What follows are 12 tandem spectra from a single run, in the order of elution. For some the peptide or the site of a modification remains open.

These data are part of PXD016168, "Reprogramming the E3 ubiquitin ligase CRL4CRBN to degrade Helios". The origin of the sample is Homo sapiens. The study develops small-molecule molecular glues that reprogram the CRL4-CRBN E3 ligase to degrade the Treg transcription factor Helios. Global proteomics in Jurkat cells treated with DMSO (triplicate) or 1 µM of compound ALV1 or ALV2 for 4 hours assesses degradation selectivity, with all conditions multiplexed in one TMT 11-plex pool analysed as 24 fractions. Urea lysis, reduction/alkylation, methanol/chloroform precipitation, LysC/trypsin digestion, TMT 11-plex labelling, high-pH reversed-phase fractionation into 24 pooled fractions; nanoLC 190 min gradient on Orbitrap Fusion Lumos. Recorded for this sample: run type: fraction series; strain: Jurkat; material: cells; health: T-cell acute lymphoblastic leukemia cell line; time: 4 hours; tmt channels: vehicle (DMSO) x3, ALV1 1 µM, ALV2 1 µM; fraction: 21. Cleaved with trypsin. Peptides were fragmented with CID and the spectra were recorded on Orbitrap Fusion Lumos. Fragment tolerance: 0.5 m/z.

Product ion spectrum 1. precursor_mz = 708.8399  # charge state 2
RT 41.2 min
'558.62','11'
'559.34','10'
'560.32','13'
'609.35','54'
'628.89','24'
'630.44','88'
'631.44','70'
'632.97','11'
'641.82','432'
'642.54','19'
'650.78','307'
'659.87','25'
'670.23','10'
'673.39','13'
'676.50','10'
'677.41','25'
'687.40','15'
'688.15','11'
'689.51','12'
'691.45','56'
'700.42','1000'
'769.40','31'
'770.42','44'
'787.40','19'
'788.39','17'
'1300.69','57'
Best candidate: no reliable match
Precursor neutral mass: 1415.665 Da

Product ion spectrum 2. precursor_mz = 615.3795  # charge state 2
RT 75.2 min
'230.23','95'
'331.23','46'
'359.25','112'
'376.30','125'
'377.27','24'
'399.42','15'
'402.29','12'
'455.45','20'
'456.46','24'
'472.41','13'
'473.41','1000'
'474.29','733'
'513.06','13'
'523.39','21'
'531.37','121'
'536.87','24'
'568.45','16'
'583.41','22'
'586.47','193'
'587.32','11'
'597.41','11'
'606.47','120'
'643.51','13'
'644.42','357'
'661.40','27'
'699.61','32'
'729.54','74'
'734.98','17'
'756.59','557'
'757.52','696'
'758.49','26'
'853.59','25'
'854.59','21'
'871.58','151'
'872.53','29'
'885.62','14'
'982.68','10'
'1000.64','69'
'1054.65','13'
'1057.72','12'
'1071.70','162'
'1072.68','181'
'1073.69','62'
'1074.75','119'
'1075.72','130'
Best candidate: (+229.16)-EDGLLPK(+229.16)
Match probability: 0.90
Modified residues: a TMT 6/10/11-plex tag on the N-terminus and a TMT 6/10/11-plex tag on K7 | Monoisotopic mass: 1228.7433 Da | Error: +0.9 ppm | Intensity explained: 67% | Precursor neutral mass: 1228.744 Da | Residues whose order the peaks leave open: none
Peak assignments: 331.23 = a1; 359.25 = b1; 376.30 = y1; 377.27 = y1 isotope; 473.41 = y2; 531.37 = b3; 568.45 = y3-H2O; 586.47 = y3; 587.32 = y3 isotope; 606.47 = precursor-H2O++; 644.42 = b4; 699.61 = y4; 729.54 = a5; 756.59 = y5; 757.52 = b5; 758.49 = b5 isotope; 853.59 = y6-H2O; 871.58 = y6; 872.53 = y6 isotope

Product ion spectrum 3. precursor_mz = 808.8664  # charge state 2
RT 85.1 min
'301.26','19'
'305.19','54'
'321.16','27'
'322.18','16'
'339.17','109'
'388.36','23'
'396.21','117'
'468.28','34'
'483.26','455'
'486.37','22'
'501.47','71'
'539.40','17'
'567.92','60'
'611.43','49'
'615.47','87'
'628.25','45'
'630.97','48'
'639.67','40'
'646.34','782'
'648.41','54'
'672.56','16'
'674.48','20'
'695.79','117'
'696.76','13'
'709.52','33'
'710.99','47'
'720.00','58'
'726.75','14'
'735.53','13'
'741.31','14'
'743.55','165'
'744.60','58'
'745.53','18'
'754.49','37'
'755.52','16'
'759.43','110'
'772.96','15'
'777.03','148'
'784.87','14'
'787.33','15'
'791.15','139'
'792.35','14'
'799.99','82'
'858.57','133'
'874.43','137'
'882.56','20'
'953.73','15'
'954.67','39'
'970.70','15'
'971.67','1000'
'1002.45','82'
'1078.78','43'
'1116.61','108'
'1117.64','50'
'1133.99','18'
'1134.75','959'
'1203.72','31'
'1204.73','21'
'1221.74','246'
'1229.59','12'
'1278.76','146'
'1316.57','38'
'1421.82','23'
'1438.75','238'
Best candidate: (+229.16)-ASLNGADIYSGC(+57.02)C(+57.02)
Match probability: 0.99
Modified residues: a TMT 6/10/11-plex tag on the N-terminus, carbamidomethylation on C12 and carbamidomethylation on C13 | Monoisotopic mass: 1615.7173 Da | Error: +0.6 ppm | Intensity explained: 80% | Source protein: Heterogeneous nuclear ribonucleoprotein L (HNRNPL, P14866) | Species: Homo sapiens | Precursor neutral mass: 1615.718 Da | Residues whose order the peaks leave open: G5-A6
Peak assignments: 321.16 = y2-H2O; 339.17 = y2; 388.36 = b2; 396.21 = y3; 483.26 = y4; 501.47 = b3; 615.47 = b4; 628.25 = y5-H2O; 646.34 = y5; 743.55 = b6; 744.60 = b6 isotope; 759.43 = y6; 799.99 = precursor-H2O++; 858.57 = b7; 874.43 = y7; 954.67 = b8-NH3; 971.67 = b8; 1002.45 = y9; 1116.61 = y10; 1134.75 = b9; 1203.72 = b10-H2O; 1221.74 = b10; 1278.76 = b11; 1316.57 = y12; 1421.82 = b12-NH3; 1438.75 = b12

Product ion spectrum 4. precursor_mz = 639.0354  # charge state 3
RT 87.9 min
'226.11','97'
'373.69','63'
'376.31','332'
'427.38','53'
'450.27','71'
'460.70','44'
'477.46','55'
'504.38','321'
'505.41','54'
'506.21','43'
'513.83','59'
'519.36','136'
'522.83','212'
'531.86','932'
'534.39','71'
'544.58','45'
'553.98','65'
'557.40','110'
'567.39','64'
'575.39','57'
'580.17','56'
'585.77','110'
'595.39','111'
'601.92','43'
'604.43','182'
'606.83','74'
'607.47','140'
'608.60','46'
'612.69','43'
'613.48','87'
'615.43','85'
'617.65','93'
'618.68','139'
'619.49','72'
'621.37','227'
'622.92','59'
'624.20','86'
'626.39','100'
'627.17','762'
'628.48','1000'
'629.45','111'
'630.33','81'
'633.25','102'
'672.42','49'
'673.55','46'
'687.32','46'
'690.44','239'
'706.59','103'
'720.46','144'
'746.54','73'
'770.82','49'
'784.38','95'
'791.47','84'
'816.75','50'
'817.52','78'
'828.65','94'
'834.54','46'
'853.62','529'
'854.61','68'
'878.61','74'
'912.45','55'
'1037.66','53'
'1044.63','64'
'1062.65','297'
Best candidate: (+229.16)-VSLVPQPSSTGEQK(+229.16)
Match probability: 0.99
Modified residues: a TMT 6/10/11-plex tag on the N-terminus and a TMT 6/10/11-plex tag on K14 | Monoisotopic mass: 1914.0828 Da | Error: +0.8 ppm | Intensity explained: 56% | Source protein: CTP synthase 1 (CTPS1, P17812) | Species: Homo sapiens | Precursor neutral mass: 1914.084 Da | Residues whose order the peaks leave open: V1-V4, P5-Q6, P7-S8, G11-E12
Peak assignments: 376.31 = y1; 504.38 = y2; 505.41 = y2 isotope; 519.36 = b8++; 522.83 = y8-H2O++; 531.86 = y8++; 553.98 = b9-H2O++; 604.43 = b10-H2O++; 613.48 = b10++; 615.43 = y3-H2O; 628.48 = b4; 629.45 = b4 isotope; 672.42 = y4-H2O; 690.44 = y4; 706.59 = b12++; 791.47 = y5; 853.62 = b6; 854.61 = b6 isotope; 878.61 = y6; 1037.66 = b8; 1044.63 = y8-H2O; 1062.65 = y8

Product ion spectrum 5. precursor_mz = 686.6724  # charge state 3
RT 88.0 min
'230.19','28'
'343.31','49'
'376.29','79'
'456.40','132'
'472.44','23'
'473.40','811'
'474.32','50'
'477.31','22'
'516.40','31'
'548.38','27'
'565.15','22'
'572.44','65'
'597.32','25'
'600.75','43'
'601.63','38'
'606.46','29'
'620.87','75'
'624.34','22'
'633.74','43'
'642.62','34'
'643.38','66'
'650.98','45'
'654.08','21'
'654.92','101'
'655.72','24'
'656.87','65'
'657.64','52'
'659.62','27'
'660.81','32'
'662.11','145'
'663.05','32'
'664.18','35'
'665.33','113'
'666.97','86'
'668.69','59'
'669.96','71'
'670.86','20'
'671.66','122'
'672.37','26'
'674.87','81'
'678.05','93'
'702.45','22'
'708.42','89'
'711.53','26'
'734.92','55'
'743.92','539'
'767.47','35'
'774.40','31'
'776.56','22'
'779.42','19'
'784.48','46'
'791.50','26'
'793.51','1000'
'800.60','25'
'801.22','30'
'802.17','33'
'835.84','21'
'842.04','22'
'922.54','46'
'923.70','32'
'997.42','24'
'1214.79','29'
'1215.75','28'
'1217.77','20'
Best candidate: (+229.16)-QSAN(+0.98)GSFSC(+57.02)DMAVPK(+229.16)
Match probability: 0.90
Modified residues: a TMT 6/10/11-plex tag on the N-terminus, deamidation on N4, carbamidomethylation on C9 and a TMT 6/10/11-plex tag on K15 | Monoisotopic mass: 2056.9964 Da | Error: -0.5 ppm | Intensity explained: 56% | Source protein: POZ-, AT hook-, and zinc finger-containing protein 1 (PATZ1, Q9HBE1) | Species: Homo sapiens | Precursor neutral mass: 2056.995 Da | Residues whose order the peaks leave open: Q1-F7, S8-M11
Peak assignments: 376.29 = y1; 456.40 = y2-NH3; 473.40 = y2; 474.32 = y2 isotope; 572.44 = y3; 643.38 = y4; 708.42 = b11++; 743.92 = b12++; 793.51 = b13++; 922.54 = b7; 923.70 = b7 isotope

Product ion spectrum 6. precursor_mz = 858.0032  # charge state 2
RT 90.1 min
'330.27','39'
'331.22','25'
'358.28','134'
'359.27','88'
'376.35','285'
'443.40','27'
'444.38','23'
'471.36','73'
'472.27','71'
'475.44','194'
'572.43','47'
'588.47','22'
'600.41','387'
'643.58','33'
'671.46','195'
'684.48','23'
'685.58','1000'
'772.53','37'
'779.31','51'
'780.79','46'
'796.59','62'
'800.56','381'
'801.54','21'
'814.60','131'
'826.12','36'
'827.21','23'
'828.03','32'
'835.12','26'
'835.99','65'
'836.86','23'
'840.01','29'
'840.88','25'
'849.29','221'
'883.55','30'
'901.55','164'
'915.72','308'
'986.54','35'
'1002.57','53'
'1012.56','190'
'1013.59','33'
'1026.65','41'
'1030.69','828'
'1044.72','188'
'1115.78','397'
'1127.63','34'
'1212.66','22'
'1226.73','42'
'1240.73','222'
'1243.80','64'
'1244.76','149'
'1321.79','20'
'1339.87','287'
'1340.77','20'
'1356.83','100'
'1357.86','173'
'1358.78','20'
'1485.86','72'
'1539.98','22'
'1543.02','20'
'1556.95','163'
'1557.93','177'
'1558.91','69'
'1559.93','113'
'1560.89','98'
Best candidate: (+229.16)-Q(+0.98)LQAETEPIVK(+229.16)
Match probability: 0.90
Could also be: (+229.16)-QLQ(+0.98)AETEPIVK(+229.16) (prob. 0.10)
Same sequence; the site is what is uncertain.
Modified residues: a TMT 6/10/11-plex tag on the N-terminus, deamidation on Q1 and a TMT 6/10/11-plex tag on K11 | Monoisotopic mass: 1713.9918 Da | Error: +0.0 ppm | Intensity explained: 78% | Source protein: Eukaryotic translation initiation factor 3 subunit E (EIF3E, P60228) | Species: Homo sapiens | Precursor neutral mass: 1713.992 Da | Residues whose order the peaks leave open: none
Peak assignments (first sequence): 358.28 = y1-H2O; 359.27 = b1; 376.35 = y1; 475.44 = y2; 572.43 = a3; 588.47 = y3; 600.41 = b3; 643.58 = a4; 671.46 = b4; 685.58 = y4; 772.53 = a5; 796.59 = y5-H2O; 800.56 = b5; 801.54 = b5 isotope; 814.60 = y5; 849.29 = precursor-H2O++; 883.55 = b6-H2O; 901.55 = b6; 915.72 = y6; 1002.57 = a7; 1012.56 = b7-H2O; 1026.65 = y7-H2O; 1030.69 = b7; 1044.72 = y7; 1115.78 = y8; 1127.63 = b8; 1212.66 = a9; 1226.73 = y9-NH3; 1240.73 = b9; 1243.80 = y9; 1321.79 = b10-H2O; 1339.87 = b10 or y10-NH3; 1356.83 = y10

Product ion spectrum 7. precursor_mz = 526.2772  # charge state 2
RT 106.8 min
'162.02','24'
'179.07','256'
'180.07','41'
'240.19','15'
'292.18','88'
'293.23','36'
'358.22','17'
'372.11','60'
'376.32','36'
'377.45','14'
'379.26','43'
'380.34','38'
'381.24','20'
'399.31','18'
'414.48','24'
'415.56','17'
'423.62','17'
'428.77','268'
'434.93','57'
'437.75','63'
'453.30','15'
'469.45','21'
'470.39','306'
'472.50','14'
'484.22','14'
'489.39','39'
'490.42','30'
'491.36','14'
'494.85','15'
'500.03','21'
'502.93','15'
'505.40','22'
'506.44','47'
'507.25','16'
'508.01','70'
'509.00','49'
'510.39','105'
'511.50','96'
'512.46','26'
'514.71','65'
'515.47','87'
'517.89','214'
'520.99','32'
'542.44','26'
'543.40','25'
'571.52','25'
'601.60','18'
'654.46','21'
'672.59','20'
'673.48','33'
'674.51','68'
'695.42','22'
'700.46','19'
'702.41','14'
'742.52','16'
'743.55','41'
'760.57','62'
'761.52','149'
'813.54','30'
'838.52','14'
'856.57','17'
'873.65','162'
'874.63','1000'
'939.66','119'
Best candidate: (+229.16)-LAQMSIC(+57.02)
Match probability: 0.98
Modified residues: a TMT 6/10/11-plex tag on the N-terminus and carbamidomethylation on C7 | Monoisotopic mass: 1050.5405 Da | Error: -0.6 ppm | Intensity explained: 19% | Source protein: 3'(2'),5'-bisphosphate nucleotidase 1 (BPNT1, O95861) | Species: Homo sapiens | Precursor neutral mass: 1050.540 Da | Residues whose order the peaks leave open: L1-A2
Peak assignments: 179.07 = y1; 292.18 = y2; 379.26 = y3; 414.48 = b2; 510.39 = y4; 542.44 = b3; 673.48 = b4; 743.55 = b5-NH3; 760.57 = b5; 873.65 = b6

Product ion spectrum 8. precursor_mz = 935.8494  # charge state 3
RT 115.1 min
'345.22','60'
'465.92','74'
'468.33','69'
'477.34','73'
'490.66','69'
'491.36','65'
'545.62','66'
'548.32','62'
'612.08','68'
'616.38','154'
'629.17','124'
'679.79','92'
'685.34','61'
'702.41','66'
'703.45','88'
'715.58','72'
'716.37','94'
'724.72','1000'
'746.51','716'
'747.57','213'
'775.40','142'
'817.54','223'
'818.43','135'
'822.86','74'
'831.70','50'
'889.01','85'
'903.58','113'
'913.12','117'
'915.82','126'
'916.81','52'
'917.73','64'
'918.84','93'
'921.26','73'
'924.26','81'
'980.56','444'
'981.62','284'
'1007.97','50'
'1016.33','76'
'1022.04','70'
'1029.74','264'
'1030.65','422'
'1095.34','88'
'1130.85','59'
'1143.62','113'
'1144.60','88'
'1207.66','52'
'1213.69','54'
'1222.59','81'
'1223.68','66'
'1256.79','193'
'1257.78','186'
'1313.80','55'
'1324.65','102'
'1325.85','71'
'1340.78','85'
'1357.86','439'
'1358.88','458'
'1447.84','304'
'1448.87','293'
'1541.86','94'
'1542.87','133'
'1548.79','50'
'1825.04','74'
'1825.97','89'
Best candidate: (+229.16)-DSLASNIVNLTPQNQPHPTATK(+229.16) selected as M+1
Match probability: 0.65
Could also be: (+229.16)-DSLASNIVN(+0.98)LTPQNQPHPTATK(+229.16) (prob. 0.10); (+229.16)-DSLASNIVNLTPQN(+0.98)QPHPTATK(+229.16) (prob. 0.10); (+229.16)-DSLASNIVNLTPQNQ(+0.98)PHPTATK(+229.16) (prob. 0.05)
The extra dalton could be deamidation or an isotope peak.
Source protein: Calmodulin-regulated spectrin-associated protein 1 (CAMSAP1, Q5T5Y3) | Species: Homo sapiens | Precursor neutral mass: 2804.526 Da (M+1 peak)
Peak assignments (first sequence): 345.22 = b1; 465.92 = b7++; 477.34 = y2; 548.32 = y3; 612.08 = y9++; 616.38 = b4; 629.17 = b10++; 679.79 = b11++; 685.34 = b5-H2O; 703.45 = b5; 715.58 = y11-H2O++; 724.72 = y11++; 746.51 = y5; 747.57 = y5 isotope; 775.40 = y12++; 817.54 = b6; 818.43 = b6 isotope; 831.70 = y13++; 913.12 = b15++; 980.56 = y7; 981.62 = y7 isotope; 1029.74 = b8; 1095.34 = y18++; 1130.85 = y19++; 1143.62 = b9; 1144.60 = b9 isotope; 1222.59 = y9; 1223.68 = y9 isotope; 1256.79 = b10; 1257.78 = b10 isotope; 1340.78 = b11-NH3; 1357.86 = b11; 1358.88 = b11 isotope; 1447.84 = y11; 1448.87 = y11 isotope; 1548.79 = y12; 1825.04 = b15; 1825.97 = b15 isotope

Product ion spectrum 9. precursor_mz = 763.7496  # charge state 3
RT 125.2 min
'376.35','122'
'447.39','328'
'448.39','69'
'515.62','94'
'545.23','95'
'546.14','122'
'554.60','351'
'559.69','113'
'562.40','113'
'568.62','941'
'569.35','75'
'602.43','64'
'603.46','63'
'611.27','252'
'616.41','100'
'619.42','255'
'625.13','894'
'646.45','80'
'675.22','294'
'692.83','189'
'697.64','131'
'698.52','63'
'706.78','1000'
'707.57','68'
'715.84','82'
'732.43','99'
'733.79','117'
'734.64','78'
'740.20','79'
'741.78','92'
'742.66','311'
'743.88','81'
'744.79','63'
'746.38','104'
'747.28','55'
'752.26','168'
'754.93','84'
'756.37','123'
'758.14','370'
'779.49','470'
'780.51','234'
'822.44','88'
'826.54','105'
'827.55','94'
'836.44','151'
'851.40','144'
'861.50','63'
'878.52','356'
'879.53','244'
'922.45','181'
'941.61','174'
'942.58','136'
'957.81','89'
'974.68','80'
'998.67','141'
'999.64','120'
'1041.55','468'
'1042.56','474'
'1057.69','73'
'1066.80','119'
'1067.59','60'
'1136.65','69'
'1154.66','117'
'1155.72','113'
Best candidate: (+229.16)-ILLQEN(+0.98)GHIYVC(+57.02)GDAK(+229.16)
Match probability: 0.98
Modified residues: a TMT 6/10/11-plex tag on the N-terminus, deamidation on N6, carbamidomethylation on C12 and a TMT 6/10/11-plex tag on K16 | Monoisotopic mass: 2288.2240 Da | Error: +1.3 ppm | Intensity explained: 60% | Source protein: Methionine synthase reductase (MTRR, Q9UBK8) | Species: Homo sapiens | Precursor neutral mass: 2288.227 Da | Residues whose order the peaks leave open: I1-E5
Peak assignments: 376.35 = y1; 447.39 = y2; 448.39 = y2 isotope; 562.40 = y3; 568.62 = b8++; 602.43 = y4-NH3; 619.42 = y4; 625.13 = b9++; 646.45 = y9++; 675.22 = y10++; 697.64 = b4 or b10-H2O++; 706.78 = b10++; 732.43 = y11++; 758.14 = precursor-H2O+++; 779.49 = y5; 780.51 = y5 isotope; 826.54 = b5; 878.52 = y6; 879.53 = y6 isotope; 941.61 = b6; 957.81 = b15++; 998.67 = b7; 1041.55 = y7; 1136.65 = y8-H2O; 1154.66 = y8

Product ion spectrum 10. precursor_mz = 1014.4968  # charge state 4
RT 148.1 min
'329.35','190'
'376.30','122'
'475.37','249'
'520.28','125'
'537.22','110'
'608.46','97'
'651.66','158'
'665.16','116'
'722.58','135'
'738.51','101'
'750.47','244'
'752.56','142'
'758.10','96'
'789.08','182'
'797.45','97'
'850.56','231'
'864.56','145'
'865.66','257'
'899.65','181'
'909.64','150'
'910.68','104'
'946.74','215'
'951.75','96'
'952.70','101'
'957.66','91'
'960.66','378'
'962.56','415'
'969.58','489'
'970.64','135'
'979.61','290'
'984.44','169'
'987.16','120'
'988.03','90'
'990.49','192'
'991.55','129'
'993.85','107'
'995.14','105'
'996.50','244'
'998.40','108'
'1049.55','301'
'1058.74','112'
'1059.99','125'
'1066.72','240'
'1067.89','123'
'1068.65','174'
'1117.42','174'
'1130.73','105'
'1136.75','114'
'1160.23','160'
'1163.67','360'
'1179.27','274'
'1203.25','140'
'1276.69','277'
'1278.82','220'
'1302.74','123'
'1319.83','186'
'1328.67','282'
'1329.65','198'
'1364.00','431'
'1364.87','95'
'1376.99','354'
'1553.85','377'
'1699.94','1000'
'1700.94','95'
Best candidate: (+229.16)-FC(+57.02)PYC(+57.02)GNSLPVEEHVGSQTFVNPHVSSFQGSK(+229.16) selected as M+1
Match probability: 0.85
Could also be: other (prob. 0.15)
Modified residues: a TMT 6/10/11-plex tag on the N-terminus, carbamidomethylation on C2, carbamidomethylation on C5 and a TMT 6/10/11-plex tag on K32 | Monoisotopic mass: 4052.9555 Da | Intensity explained: 32% | Source protein: Serine/threonine-protein kinase VRK3 (VRK3, Q8IV63) | Species: Homo sapiens | Precursor neutral mass: 4053.958 Da (M+1 peak) | Residues whose order the peaks leave open: F1-C2, P3-Y4, C5-L9, P10-E13, V15-S17, Q18-V21, P23-H24, S26-Q29, G30-S31
Peak assignments: 376.30 = y1; 520.28 = y3; 537.22 = b2; 797.45 = b4; 864.56 = y6-H2O; 909.64 = y23+++; 946.74 = y15++; 960.66 = b14++; 969.58 = y7; 970.64 = y7 isotope; 996.50 = b6-H2O or b24+++; 1068.65 = y8; 1136.75 = y19++; 1302.74 = y10; 1319.83 = b21++; 1328.67 = b9; 1329.65 = b9 isotope; 1364.00 = y23++; 1376.99 = b22++

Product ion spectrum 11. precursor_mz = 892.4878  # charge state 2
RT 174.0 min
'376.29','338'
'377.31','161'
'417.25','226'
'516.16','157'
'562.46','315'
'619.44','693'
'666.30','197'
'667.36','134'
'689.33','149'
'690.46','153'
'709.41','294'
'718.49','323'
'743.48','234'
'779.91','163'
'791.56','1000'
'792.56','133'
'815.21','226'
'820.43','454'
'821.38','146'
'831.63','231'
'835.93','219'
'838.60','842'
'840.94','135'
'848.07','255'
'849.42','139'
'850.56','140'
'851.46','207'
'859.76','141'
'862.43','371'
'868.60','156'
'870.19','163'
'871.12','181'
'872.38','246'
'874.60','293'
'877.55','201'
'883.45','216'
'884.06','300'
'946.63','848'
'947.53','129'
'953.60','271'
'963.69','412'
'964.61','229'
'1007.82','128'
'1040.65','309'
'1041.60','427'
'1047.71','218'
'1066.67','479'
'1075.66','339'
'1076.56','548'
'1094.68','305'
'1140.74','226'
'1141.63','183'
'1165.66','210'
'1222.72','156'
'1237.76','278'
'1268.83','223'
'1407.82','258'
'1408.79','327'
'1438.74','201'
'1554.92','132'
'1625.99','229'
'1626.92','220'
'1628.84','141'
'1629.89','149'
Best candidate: (+229.16)-FNQVLDQ(+0.98)FGEK(+229.16)
Match probability: 0.99
Modified residues: a TMT 6/10/11-plex tag on the N-terminus, deamidation on Q7 and a TMT 6/10/11-plex tag on K11 | Monoisotopic mass: 1782.9558 Da | Error: +2.9 ppm | Intensity explained: 38% | Source protein: 26S proteasome non-ATPase regulatory subunit 3 (PSMD3, O43242) | Species: Homo sapiens | Precursor neutral mass: 1782.961 Da | Residues whose order the peaks leave open: N2-Q3, G9-E10
Peak assignments: 376.29 = y1; 377.31 = b1; 562.46 = y3; 619.44 = b3; 690.46 = a4; 709.41 = y4; 718.49 = b4; 831.63 = b5; 838.60 = y5; 883.45 = precursor-H2O++; 946.63 = b6; 947.53 = b6 isotope; 953.60 = y6; 1066.67 = y7; 1075.66 = b7; 1165.66 = y8; 1222.72 = b8; 1407.82 = y10; 1408.79 = b10

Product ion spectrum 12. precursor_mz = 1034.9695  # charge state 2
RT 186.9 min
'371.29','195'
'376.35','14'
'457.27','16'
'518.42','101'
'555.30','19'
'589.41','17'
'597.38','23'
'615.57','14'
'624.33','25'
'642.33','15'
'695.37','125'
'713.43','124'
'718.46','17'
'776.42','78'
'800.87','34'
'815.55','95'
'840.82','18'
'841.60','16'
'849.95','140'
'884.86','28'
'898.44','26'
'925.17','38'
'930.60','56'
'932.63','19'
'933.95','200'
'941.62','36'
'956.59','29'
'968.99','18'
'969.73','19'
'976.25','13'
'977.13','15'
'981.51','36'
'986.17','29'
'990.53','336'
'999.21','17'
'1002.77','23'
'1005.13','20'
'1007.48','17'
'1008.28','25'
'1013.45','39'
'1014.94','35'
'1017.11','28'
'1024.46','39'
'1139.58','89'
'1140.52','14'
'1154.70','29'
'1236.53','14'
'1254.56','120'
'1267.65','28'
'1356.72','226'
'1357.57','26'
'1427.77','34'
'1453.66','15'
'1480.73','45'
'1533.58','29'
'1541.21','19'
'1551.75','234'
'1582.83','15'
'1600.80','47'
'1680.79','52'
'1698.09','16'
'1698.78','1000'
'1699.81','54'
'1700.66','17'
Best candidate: (+229.16)-SS(+79.97)ASAPDVDDPEAFPALA
Match probability: 0.60
Could also be: (+229.16)-S(+79.97)SASAPDVDDPEAFPALA (prob. 0.35)
Same sequence; the site is what is uncertain.
Source protein: SERPINE1 mRNA-binding protein 1 (SERBP1, Q8NC51) | Species: Homo sapiens | Precursor neutral mass: 2067.924 Da
Peak assignments (first sequence): 371.29 = y4; 457.27 = b3-H3PO4; 518.42 = y5; 555.30 = b3; 589.41 = y6; 615.57 = b5-H3PO4; 624.33 = b4-H2O; 642.33 = b4; 695.37 = b5-H2O; 713.43 = b5; 718.46 = y7; 815.55 = y8; 930.60 = y9; 1024.46 = b8; 1139.58 = b9; 1140.52 = b9 isotope; 1254.56 = b10; 1356.72 = y13; 1357.57 = y13 isotope; 1427.77 = y14; 1453.66 = b13-H3PO4; 1480.73 = b12; 1533.58 = b13-H2O; 1551.75 = b13; 1600.80 = b14-H3PO4; 1680.79 = b14-H2O; 1698.78 = b14; 1699.81 = b14 isotope